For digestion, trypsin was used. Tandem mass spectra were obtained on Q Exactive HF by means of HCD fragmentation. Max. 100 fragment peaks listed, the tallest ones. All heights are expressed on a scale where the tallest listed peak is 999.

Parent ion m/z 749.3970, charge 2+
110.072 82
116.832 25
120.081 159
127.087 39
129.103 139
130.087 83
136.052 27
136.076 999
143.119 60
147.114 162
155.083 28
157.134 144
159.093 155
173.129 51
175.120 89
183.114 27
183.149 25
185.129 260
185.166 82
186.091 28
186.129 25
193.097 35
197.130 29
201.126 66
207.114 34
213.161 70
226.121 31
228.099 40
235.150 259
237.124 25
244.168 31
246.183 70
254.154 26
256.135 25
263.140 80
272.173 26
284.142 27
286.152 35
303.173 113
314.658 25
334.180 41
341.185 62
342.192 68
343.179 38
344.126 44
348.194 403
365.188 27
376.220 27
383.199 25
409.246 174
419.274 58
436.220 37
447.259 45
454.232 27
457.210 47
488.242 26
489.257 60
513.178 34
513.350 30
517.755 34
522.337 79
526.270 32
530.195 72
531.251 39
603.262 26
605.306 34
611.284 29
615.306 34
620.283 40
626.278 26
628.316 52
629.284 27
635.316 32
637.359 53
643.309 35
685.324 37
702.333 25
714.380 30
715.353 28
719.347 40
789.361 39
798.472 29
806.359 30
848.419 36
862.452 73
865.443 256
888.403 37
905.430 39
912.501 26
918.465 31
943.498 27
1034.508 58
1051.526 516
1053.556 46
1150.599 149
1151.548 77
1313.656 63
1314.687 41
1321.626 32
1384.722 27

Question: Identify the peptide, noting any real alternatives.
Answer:
1. LAYVWNNDIYVK (0.99)

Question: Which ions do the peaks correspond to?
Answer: 147.114 = y1; 246.183 = y2; 409.246 = y3; 522.337 = y4; 637.359 = y5; 865.443 = y7; 1051.526 = y8; 526.270 = y8++; 1150.599 = y9; 1313.656 = y10; 185.129 = b2; 348.194 = b3; 447.259 = b4; 129.103 = y1-H2O; 130.087 = y1-NH3; 848.419 = y7-NH3; 1034.508 = y8-NH3; 517.755 = y8-NH3++; 157.134 = a2; 263.140 = YV internal; 334.180 = AYV internal; 457.210 = NNDI internal; 136.076 = imm Y; 159.093 = imm W

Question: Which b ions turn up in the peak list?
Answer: b2, b3 and b4.

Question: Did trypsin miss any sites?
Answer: None were missed.

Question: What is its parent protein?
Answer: Dipeptidyl peptidase 4 (DPP4, P27487), residues 164 to 175.

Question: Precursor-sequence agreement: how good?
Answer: The expected m/z is 749.3905, making the error +8.7 ppm.